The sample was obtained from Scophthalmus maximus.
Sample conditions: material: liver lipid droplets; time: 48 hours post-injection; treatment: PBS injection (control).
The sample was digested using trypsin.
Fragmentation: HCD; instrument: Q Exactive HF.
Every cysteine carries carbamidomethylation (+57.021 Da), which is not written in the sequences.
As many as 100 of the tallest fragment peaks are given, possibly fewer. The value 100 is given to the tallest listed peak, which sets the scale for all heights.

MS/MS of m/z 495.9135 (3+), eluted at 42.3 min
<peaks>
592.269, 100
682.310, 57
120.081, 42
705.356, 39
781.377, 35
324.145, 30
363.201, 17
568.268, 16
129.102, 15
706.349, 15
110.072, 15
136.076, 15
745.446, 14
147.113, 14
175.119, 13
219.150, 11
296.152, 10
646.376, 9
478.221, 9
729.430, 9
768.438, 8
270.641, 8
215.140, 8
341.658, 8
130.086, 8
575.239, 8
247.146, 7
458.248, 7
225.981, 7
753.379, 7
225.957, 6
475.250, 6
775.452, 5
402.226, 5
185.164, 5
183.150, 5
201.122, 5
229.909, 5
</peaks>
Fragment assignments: 175.12 -> y1 +R; 363.20 -> y3 +ST; 478.22 -> y4 +D; 592.27 -> y5 +N; 705.36 -> y6 +I; 324.15 -> b2 +HW; 568.27 -> b4 +PF; 682.31 -> b5 +N; 341.66 -> b5^2+; 781.38 -> b6 +V; 575.24 -> y5-NH3; 296.15 -> a2; 753.38 -> a6; 110.07 -> H immonium; 120.08 -> F immonium
Peptide candidates:
1) HWPFNVINDSTR (99%)
Formula: C67H96N20O19 | Explained intensity: 67% | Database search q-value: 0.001 | Observed mass: 1484.719 Da